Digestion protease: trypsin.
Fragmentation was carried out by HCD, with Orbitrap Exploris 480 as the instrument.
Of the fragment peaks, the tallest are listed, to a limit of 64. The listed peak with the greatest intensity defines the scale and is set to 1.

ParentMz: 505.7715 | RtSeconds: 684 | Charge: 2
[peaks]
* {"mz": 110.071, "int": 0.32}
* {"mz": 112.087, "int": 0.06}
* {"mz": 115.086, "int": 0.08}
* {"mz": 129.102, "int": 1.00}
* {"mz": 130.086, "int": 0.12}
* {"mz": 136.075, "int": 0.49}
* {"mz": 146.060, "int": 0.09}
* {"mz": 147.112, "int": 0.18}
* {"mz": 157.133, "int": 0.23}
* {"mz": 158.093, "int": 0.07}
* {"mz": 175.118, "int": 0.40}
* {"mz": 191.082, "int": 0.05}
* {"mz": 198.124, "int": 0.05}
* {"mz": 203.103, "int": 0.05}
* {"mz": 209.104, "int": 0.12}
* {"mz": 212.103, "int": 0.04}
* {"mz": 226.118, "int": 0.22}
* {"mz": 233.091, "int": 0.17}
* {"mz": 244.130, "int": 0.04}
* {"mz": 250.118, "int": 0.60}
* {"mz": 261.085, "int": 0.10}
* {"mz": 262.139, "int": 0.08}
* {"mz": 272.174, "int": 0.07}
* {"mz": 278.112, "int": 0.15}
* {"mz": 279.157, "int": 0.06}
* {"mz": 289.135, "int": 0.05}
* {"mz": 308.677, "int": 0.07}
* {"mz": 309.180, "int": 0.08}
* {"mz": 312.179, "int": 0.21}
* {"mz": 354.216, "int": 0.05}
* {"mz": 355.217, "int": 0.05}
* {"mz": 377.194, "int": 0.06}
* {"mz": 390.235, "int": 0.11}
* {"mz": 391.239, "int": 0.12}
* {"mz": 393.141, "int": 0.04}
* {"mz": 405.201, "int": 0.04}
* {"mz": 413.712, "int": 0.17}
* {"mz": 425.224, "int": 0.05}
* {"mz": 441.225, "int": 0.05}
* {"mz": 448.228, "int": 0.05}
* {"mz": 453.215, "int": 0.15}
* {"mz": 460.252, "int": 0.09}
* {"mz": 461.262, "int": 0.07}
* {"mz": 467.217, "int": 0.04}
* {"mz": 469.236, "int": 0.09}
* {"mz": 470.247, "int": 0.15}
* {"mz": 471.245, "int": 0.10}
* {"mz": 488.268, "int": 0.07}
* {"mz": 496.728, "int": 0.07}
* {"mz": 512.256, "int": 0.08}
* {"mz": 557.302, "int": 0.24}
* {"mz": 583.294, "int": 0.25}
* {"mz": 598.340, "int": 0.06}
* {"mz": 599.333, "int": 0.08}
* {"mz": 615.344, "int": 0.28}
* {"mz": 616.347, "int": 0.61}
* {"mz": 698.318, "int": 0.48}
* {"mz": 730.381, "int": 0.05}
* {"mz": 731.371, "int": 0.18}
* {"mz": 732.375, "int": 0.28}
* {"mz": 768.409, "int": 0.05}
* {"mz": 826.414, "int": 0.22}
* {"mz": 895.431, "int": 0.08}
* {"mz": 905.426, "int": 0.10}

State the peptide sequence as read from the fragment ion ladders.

Precursor m/z 505.7715 at 2+ works out to 1009.528 Da neutral mass.

y series read C-terminus first; origin at water plus a proton (19.018):
y1 175.118: +156.100 = R
y2 312.179: +137.061 = H
y3 441.225: +129.046 = E
y4 512.256: +71.031 = A
y5 583.294: +71.038 = A
y6 698.318: +115.024 = D
y7 826.414: +128.096 = K
Delta mass, final y ion to intact peptide (MH+): 184.12 = possibly A + L/I (order not shown)

That gives [184.12]KDAAEHR; these steps do not settle the rest.

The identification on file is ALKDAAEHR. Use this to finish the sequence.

Gap 184.12 -> AL (184.121)
Calculated mass 1009.530 Da; observed 1009.528 Da.

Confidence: very strong
Ion assignments: 698.318 is y6; 175.118 is y1; 110.071 is immonium H; 583.294 is y5; 157.133 is a2; 826.414 is y7; 312.179 is y2; 413.712 is y7²⁺; 470.247 is y8²⁺; 512.256 is y4; 158.093 is y1-NH3; 112.087 is immonium R-NH3; 441.225 is y3; 405.201 is y7-NH3²⁺